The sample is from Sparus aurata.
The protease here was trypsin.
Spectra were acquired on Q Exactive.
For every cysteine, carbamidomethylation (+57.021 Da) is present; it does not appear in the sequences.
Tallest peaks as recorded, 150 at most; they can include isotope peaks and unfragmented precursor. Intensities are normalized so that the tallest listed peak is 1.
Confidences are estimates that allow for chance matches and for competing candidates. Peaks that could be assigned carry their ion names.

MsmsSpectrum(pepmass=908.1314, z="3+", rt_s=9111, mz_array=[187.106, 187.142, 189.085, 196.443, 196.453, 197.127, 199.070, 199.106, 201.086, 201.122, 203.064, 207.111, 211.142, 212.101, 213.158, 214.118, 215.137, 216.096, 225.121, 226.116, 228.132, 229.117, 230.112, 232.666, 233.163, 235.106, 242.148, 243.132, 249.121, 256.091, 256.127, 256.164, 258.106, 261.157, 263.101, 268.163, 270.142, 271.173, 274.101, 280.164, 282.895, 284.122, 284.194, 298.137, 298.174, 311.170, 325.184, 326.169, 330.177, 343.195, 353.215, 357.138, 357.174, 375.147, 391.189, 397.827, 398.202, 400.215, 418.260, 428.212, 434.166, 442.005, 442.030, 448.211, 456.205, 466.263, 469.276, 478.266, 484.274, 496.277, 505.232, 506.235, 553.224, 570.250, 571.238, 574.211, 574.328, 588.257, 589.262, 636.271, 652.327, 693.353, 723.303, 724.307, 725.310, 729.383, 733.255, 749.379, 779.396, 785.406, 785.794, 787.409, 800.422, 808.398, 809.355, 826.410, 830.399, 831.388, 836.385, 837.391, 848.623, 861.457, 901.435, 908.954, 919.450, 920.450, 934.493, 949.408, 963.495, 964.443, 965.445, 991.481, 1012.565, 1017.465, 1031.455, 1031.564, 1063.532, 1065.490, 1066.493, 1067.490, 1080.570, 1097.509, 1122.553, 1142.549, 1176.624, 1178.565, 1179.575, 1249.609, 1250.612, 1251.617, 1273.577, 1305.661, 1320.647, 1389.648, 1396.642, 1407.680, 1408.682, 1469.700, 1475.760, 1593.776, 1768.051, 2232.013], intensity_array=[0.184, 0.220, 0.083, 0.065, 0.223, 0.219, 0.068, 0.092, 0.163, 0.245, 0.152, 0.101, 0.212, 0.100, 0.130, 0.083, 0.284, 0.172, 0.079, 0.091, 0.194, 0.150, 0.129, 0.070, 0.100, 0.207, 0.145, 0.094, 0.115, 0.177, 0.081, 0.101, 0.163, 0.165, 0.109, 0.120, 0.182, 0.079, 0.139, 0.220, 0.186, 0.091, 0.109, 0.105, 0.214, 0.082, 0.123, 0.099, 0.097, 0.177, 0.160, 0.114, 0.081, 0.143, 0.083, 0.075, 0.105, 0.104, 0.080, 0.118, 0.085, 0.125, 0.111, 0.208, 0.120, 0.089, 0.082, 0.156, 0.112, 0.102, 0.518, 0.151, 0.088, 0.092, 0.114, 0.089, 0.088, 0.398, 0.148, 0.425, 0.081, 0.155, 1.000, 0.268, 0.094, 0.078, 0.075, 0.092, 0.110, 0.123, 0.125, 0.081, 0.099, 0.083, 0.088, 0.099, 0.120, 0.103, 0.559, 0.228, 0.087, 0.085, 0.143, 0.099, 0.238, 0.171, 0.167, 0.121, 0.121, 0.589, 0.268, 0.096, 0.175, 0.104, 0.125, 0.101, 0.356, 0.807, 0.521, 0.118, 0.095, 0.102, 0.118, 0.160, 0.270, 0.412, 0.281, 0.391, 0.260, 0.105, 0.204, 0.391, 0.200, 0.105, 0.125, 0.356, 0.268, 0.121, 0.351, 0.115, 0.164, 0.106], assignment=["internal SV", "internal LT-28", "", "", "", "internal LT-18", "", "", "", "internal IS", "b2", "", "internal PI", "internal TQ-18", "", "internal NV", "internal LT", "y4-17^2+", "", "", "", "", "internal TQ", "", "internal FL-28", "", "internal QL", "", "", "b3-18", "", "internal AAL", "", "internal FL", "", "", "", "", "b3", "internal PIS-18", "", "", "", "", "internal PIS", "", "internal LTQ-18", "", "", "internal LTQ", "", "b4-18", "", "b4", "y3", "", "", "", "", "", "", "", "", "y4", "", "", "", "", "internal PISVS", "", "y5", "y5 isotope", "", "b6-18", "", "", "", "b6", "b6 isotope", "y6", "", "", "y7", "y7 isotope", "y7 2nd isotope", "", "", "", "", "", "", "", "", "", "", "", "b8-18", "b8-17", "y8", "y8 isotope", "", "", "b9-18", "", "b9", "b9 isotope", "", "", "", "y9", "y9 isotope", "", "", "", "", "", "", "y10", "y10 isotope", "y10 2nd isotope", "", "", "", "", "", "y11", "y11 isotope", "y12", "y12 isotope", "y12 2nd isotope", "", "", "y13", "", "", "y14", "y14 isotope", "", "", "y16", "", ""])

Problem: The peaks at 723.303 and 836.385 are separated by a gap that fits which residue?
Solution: Difference 113.082, in line with leucine or isoleucine (L/I) (residue mass 113.084).

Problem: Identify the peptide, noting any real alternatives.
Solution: DSATNVFLAPISVSAALTQLSMGGSER (firm, 99%)

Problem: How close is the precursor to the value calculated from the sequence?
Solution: The computed m/z is 908.1287; the error is therefore +2.9 ppm.

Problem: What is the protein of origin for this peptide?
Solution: Serpin domain-containing protein (serpinf1, A0A671VCP1), residues 63 to 89.

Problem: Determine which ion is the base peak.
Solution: You are looking at y7 at m/z 723.303, which corresponds to the last 7 residues (SMGGSER), charge 1+.

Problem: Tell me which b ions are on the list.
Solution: b2, b3, b4, b6 and b9.